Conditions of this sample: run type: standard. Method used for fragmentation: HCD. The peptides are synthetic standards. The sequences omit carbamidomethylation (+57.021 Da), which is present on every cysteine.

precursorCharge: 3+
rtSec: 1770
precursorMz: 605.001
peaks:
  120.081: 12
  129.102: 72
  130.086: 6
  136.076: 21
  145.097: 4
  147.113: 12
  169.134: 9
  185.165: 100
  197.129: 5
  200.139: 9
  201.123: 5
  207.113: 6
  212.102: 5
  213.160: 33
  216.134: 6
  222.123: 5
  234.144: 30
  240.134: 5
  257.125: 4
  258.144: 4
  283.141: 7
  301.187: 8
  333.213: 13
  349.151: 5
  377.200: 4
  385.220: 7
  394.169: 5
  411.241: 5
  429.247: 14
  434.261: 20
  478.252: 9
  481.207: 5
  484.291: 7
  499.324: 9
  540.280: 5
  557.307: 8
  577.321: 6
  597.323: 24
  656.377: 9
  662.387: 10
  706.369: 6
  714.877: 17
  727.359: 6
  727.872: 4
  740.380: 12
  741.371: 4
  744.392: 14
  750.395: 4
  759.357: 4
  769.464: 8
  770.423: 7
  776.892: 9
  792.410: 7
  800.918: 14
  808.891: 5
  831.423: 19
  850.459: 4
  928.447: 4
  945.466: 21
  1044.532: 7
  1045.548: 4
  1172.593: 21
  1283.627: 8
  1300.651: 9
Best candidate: IVTAKQGAVNSFYTVSK (secure)
Modifications: none
Elemental formula: C82H133N21O25
Calculated mass: 1811.9781 Da
Matched intensity: 75%
Precursor neutral mass: 1811.981 Da
Labelled peaks: imm(F) at 120.081; y1-H2O at 129.102; y1-NH3 at 130.086; imm(Y) at 136.076; y1 at 147.113; a2 at 185.165; AK internal at 200.139; VT internal at 201.123; b2 at 213.160; y2-H2O at 216.134; y2 at 234.144; QGA internal at 257.125; TAK internal at 301.187; y3 at 333.213; NSF internal at 349.151; AKQG internal at 385.220; TAKQ internal at 429.247; y4 at 434.261; y5 at 597.323; y13-NH3²⁺ at 706.369; y13²⁺ at 714.877; y6-NH3 at 727.359; y6 at 744.392; y14²⁺ at 750.395; y15-NH3²⁺ at 792.410; y15²⁺ at 800.918; y7 at 831.423; y16²⁺ at 850.459; y8-NH3 at 928.447; y8 at 945.466; y9 at 1044.532; y11 at 1172.593; y12-NH3 at 1283.627; y12 at 1300.651